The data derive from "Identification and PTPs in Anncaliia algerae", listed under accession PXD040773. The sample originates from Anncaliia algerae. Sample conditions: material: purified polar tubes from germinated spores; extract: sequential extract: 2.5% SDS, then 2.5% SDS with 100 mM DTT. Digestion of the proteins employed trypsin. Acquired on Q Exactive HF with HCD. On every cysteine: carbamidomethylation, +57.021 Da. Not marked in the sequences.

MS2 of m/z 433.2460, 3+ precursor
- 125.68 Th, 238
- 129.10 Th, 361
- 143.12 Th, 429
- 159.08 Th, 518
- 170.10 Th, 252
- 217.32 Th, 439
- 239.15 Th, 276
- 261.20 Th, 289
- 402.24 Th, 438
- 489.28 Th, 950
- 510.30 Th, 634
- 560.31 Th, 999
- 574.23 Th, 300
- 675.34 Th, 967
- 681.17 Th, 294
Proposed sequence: KQPVGIDASNLR
Assignment confidence: fairly high, 90%
Modifications: none; Chemical formula: C55H96N18O18; Theoretical neutral mass: 1296.7150 Da; Error: +0.9 ppm; Intensity explained: 65%; Bonds covered: 5 of 11; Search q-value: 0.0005; Taxon: Anncaliia algerae; Neutral mass: 1296.716 Da; Stretches of unproven order: K1-G5, N10-R12
Fragment assignments: 560.31: y5, 675.34: y6, 489.28: y4, 510.30: b5, 159.08: int. AS, 402.24: y3, 239.15: b2-H2O